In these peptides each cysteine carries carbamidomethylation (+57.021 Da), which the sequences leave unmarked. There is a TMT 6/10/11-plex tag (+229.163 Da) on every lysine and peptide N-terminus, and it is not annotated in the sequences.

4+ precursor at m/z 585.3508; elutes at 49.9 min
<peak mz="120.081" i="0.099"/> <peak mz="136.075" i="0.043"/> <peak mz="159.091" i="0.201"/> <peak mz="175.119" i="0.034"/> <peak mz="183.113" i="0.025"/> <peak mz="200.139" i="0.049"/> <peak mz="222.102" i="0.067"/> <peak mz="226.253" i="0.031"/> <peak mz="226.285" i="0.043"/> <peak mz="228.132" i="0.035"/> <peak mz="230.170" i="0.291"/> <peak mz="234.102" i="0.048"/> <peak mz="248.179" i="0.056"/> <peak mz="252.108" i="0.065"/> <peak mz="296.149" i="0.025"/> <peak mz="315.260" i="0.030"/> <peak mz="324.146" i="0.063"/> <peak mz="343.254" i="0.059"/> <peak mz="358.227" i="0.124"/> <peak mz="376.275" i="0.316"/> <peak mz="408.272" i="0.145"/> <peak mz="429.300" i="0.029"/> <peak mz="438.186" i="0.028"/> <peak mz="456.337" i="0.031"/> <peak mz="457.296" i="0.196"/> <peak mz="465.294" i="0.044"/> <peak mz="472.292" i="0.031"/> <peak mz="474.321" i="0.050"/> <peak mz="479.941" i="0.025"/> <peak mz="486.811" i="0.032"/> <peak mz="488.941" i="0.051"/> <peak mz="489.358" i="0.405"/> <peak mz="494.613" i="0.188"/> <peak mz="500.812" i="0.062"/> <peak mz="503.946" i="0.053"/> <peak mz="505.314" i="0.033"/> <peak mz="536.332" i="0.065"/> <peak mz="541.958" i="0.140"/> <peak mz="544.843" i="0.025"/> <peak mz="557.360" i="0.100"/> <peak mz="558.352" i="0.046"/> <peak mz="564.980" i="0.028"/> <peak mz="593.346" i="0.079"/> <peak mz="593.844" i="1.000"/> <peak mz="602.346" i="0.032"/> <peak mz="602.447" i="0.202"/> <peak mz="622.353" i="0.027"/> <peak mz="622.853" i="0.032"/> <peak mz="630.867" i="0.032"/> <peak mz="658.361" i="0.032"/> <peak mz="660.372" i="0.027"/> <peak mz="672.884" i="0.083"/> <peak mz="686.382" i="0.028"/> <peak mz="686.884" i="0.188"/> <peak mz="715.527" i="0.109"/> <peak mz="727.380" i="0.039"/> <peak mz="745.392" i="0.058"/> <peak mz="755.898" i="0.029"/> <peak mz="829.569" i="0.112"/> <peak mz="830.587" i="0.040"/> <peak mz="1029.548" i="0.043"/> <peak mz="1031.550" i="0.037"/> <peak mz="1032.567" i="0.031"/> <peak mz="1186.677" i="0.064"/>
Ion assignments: 376.275 [y1 +K], 489.358 [y2 +L], 602.447 [y3 +I], 715.527 [y4 +L], 829.569 [y5 +N], 343.254 [b1 +I], 408.272 [b3^2 +KD], 465.294 [b4^2 +N], 500.812 [b5^2 +A], 536.332 [b6^2 +A], 1186.677 [b7 +D], 593.844 [b7^2], 686.884 [b8^2 +W], 503.946 [b9^3 +H], 541.958 [b10^3 +N], 315.260 [a1], 200.139 [internal NL-28], 228.132 [internal NL], 252.108 [internal HN], 296.149 [internal WH-28], 324.146 [internal WH], 438.186 [internal WHN], 159.091 [Imm-W], 230.170 [cleaved tag]
Leading candidate: IKDNAADWHNLILK
Estimated probability: 99%
Other candidates: none in contention
Chemical formula: C99[13C]12H179N24[15N]3O27
Mass error: -1.6 ppm
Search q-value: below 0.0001
Species: Homo sapiens
Residues whose order the peaks leave open: K2-D3

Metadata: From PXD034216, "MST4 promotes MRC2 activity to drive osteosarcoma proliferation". This one is from Homo sapiens. Sample details: strain: SaOS-2; material: osteosarcoma cells; tmt mix: MST4 overexpression and empty vector control, three replicates each. The protein sample was treated with trypsin for digestion. Measured on Orbitrap Fusion (HCD).